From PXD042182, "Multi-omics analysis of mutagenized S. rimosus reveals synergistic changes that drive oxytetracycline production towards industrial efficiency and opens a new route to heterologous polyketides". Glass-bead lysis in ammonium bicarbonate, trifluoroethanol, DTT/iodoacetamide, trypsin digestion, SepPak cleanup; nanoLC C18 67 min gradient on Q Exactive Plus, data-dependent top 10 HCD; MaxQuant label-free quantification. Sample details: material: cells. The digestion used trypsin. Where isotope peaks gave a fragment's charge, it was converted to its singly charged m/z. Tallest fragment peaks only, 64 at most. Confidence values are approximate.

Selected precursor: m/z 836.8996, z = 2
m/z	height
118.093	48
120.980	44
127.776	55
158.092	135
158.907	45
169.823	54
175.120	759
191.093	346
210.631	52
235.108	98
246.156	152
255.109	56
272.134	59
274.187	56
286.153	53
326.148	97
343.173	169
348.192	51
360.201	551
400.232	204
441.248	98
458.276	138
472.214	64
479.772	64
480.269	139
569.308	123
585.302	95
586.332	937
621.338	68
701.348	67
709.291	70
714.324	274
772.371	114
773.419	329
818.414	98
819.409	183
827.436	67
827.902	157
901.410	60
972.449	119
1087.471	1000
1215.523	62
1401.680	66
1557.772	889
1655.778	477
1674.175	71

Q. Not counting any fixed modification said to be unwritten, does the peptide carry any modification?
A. No, none to report.

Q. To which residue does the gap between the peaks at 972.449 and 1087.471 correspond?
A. Observed 115.022, residue mass 115.027, matched to aspartate (D).

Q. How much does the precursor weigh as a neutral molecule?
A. With 1.00728 as the proton mass, (m/z − 1.00728) × 2 = 1671.785 Da.

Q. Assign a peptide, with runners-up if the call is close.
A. DRSAEEVNADQPSVR, secure

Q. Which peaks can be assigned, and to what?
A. 158.092 [y1-NH3]; 175.120 [y1]; 255.109 [b2-NH3]; 272.134 [b2]; 274.187 [y2]; 441.248 [y4-NH3]; 458.276 [y4]; 569.308 [y5-NH3]; 586.332 [y5]; 701.348 [y6]; 827.902 [precursor-H2O++]; 901.410 [b8]; 972.449 [b9]; 1087.471 [b10]; 1215.523 [b11]; 1401.680 [y13]; 1557.772 [y14]

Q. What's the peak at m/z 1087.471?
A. m/z 1087.471 = b10; the first 10 residues (DRSAEEVNAD), charge 1+.

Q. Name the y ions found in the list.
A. y1, y2, y4, y5, y6, y13 and y14.